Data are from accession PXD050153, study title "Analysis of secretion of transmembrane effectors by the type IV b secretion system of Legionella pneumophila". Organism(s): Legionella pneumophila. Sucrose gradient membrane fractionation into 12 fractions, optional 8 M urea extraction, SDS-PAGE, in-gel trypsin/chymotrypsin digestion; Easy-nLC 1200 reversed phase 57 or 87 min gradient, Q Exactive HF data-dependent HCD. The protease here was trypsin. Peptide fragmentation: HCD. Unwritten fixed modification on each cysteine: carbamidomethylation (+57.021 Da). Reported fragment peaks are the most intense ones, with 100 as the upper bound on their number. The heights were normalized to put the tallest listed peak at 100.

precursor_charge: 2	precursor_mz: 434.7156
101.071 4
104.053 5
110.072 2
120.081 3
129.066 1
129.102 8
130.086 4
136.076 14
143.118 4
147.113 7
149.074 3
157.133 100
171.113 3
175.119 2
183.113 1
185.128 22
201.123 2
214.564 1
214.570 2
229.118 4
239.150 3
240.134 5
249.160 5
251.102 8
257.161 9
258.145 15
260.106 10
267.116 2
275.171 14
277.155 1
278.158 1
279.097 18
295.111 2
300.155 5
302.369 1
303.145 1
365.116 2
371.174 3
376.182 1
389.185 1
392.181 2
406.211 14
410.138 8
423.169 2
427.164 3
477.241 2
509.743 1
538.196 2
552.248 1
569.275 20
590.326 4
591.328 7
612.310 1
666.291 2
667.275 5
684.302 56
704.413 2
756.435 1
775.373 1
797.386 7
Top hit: ALDYMQK, 99%
Mods: none | Chemical formula: C38H61N9O12S | Calculated mass: 867.4160 Da | Explained intensity: 85% | Cleavages seen: 6 of 6 | Neutral mass: 867.417 Da | Order not shown by the fragments: none
Fragment ions: 147.113: y1; 275.171: y2; 406.211: y3; 569.275: y4; 684.302: y5; 797.386: y6; 185.128: b2; 300.155: b3; 129.102: y1-H2O; 130.086: y1-NH3; 257.161: y2-H2O; 258.145: y2-NH3; 389.185: y3-NH3; 552.248: y4-NH3; 666.291: y5-H2O; 667.275: y5-NH3; 157.133: a2; 201.123: int. LD-CO; 229.118: int. LD; 251.102: int. DY-CO; 260.106: int. MQ; 267.116: int. YM-CO; 279.097: int. DY; 295.111: int. YM; 392.181: int. LDY; 410.138: int. DYM; 423.169: int. YMQ; 538.196: int. DYMQ; 101.071: immonium Q; 104.053: immonium M; 136.076: immonium Y